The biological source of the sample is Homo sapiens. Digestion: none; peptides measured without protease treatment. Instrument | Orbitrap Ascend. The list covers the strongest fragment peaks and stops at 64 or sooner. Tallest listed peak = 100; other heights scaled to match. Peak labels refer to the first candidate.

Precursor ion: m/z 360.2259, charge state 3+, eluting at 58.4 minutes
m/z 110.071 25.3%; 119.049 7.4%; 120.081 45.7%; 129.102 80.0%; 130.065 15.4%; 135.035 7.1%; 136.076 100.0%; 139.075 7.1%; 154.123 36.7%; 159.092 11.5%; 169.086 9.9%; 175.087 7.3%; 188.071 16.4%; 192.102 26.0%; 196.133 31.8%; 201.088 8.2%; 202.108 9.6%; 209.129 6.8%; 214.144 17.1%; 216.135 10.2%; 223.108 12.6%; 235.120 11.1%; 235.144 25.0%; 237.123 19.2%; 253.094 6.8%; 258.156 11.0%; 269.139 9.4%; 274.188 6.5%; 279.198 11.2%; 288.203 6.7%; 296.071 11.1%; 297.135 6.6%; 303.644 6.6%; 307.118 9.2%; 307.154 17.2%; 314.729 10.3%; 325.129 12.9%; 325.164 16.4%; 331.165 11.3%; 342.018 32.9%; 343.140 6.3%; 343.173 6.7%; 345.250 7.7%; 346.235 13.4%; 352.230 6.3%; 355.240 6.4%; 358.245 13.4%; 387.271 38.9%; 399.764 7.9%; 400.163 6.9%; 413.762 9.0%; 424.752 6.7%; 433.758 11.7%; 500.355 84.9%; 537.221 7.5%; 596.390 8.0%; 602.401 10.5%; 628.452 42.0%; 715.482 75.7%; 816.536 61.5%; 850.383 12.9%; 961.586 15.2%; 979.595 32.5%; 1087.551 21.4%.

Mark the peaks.
y2 = 288.203, y3 = 387.271, y4 = 500.355, y5 = 628.452, y5 2+ = 314.729, y6 = 715.482, y6 2+ = 358.245, y7 = 816.536, y8 = 979.595, y7-H2O 2+ = 399.764, y8-H2O = 961.586, a2 = 235.144, internal-SK = 216.135, imm. Y = 136.076

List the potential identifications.
VYTSKLVRL [0.99]

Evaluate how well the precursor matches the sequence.
Using the theoretical m/z of 360.2255, one obtains an error of +1.1 ppm.

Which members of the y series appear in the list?
y2, y3, y4, y5, y6, y7 and y8.

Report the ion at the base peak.
That peak, m/z 136.076, is imm. Y: the immonium ion of tyrosine.

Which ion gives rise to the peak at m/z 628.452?
That peak, m/z 628.452, is y5: the last 5 residues (KLVRL), charge 1+.